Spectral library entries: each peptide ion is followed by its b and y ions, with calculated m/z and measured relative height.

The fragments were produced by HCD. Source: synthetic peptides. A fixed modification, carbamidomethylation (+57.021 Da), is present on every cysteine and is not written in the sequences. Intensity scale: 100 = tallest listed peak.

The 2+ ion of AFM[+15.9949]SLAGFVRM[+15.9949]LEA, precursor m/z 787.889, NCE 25
219.098, int 5 y2
219.113, int 4 b2
332.182, int 2 y3
366.148, int 23 b3
453.180, int 17 b4
479.217, int 4 y4
548.784, int 3 b10++
566.264, int 25 b5
622.302, int 30 b11++
635.318, int 27 y5
637.301, int 27 b6
678.836, int 27 y12++
678.844, int 27 b12++
694.323, int 5 b7
734.387, int 23 y6
743.365, int 35 b13++
752.370, int 3 y13++
841.391, int 7 b8
881.455, int 13 y7
938.476, int 78 y8
940.460, int 7 b9
1009.514, int 100 y9
1096.561, int 7 b10
1122.598, int 11 y10
1209.630, int 28 y11
1243.596, int 3 b11
1356.665, int 11 y12
1356.680, int 11 b12

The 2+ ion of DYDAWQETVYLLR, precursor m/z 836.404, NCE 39
175.119, int 39 y1
279.098, int 63 b2
288.203, int 15 y2
394.124, int 100 b3
401.287, int 16 y3
465.162, int 16 b4
564.350, int 28 y4
651.241, int 5 b5
663.419, int 13 y5
764.466, int 31 y6
779.299, int 1 b6
893.509, int 41 y7
908.342, int 1 b7
1021.568, int 58 y8
1207.647, int 34 y9
1278.684, int 11 y10
1393.711, int 7 y11

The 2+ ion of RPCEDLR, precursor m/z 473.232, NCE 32
175.119, int 17 y1
288.203, int 100 y2
395.182, int 2 y6++
543.234, int 3 b4
658.261, int 77 b5
771.345, int 2 b6
789.356, int 11 y6

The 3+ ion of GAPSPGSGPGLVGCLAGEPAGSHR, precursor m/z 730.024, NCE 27
129.066, int 4 b2
175.119, int 4 y1
226.119, int 8 b3
264.138, int 1 y5++
312.178, int 2 y2
312.664, int 39 y6++
313.151, int 18 b4
377.186, int 1 y7++
399.210, int 1 y3
405.696, int 5 y8++
410.203, int 1 b5
441.215, int 9 y9++
456.231, int 6 y4
467.225, int 1 b6
497.757, int 4 y10++
527.268, int 4 y5
554.257, int 2 b7
577.772, int 3 y11++
606.283, int 8 y12++
611.278, int 2 b8
624.321, int 81 y6
655.817, int 7 y13++
712.359, int 1 y14++
740.870, int 1 y15++
753.364, int 7 y7
765.353, int 1 b10
789.396, int 9 y16++
810.385, int 42 y8
817.907, int 12 y17++
861.423, int 6 y18++
878.437, int 4 b11
881.422, int 26 y9
889.934, int 10 y19++
938.460, int 100 y20++
977.505, int 4 b12
981.976, int 18 y21++
994.506, int 6 y10
1030.503, int 8 y22++
1034.526, int 1 b13
1154.537, int 2 y11
1194.557, int 3 b14
1211.559, int 7 y12
1307.641, int 2 b15
1310.627, int 2 y13
1435.700, int 1 b17
1564.742, int 1 b18

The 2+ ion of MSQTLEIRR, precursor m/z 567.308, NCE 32
175.119, int 100 y1
219.080, int 17 b2
287.177, int 3 y4++
331.220, int 6 y2
343.719, int 8 y5++
347.138, int 10 b3
394.243, int 11 y6++
444.304, int 41 y3
448.186, int 18 b4
458.272, int 35 y7++
501.788, int 69 y8++
561.270, int 5 b5
573.347, int 23 y4
686.431, int 17 y5
690.313, int 6 b6
787.478, int 29 y6
803.397, int 2 b7
915.537, int 8 y7
959.498, int 48 b8
1002.569, int 9 y8

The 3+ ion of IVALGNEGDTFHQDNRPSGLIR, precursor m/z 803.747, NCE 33
175.119, int 21 y1
213.160, int 71 b2
284.197, int 60 b3
397.281, int 2 b4
456.772, int 23 y8++
514.286, int 2 y9++
578.315, int 7 y10++
642.393, int 11 y6
646.845, int 10 y11++
697.388, int 2 b7
720.379, int 8 y12++
770.903, int 48 y13++
828.416, int 9 y14++
856.927, int 46 y15++
912.537, int 19 y8
921.448, int 21 y16++
978.470, int 21 y17++
1006.980, int 100 y18++
1063.522, int 32 y19++
1099.041, int 59 y20++
1148.575, int 5 y21++

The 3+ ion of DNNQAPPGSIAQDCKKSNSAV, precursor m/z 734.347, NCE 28
118.086, int 4 y1
230.077, int 7 b2
344.120, int 4 b3
472.179, int 6 b4
543.216, int 9 b5
604.290, int 2 y11++
781.386, int 10 y15++
829.912, int 100 y16++
865.431, int 27 y17++
929.460, int 3 y18++
1042.477, int 5 b20++
1043.503, int 6 y20++

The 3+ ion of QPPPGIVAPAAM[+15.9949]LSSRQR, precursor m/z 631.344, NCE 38
175.119, int 69 y1
226.119, int 10 b2
303.178, int 17 y2
323.171, int 7 b3
546.311, int 6 y4
566.798, int 57 y10++
602.317, int 78 y11++
633.343, int 7 y5
651.851, int 62 y12++
708.393, int 27 y13++
736.904, int 68 y14++
746.427, int 20 y6
785.430, int 100 y15++
833.956, int 78 y16++
1132.589, int 18 y10

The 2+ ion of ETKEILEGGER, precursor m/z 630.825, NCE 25
175.119, int 10 y1
231.098, int 5 b2
304.162, int 1 y2
359.193, int 11 b3
361.183, int 6 y3
418.204, int 45 y4
488.235, int 23 b4
515.780, int 81 y9++
547.247, int 50 y5
566.304, int 61 y10++
601.319, int 19 b5
660.331, int 100 y6
714.403, int 7 b6
773.415, int 77 y7
843.446, int 7 b7
902.458, int 80 y8
1030.553, int 13 y9
1086.531, int 2 b10

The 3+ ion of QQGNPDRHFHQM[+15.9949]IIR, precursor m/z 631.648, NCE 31
175.119, int 36 y1
257.124, int 12 b2
288.203, int 5 y2
401.287, int 8 y3
407.224, int 21 y6++
428.189, int 6 b4
480.758, int 16 y7++
609.282, int 10 b10++
627.338, int 46 y9++
676.381, int 23 y5
684.851, int 5 y10++
733.378, int 73 y11++
746.829, int 4 b12++
790.399, int 9 y12++
796.370, int 5 b7
813.440, int 15 y6
818.910, int 100 y13++
882.939, int 17 y14++
933.429, int 8 b8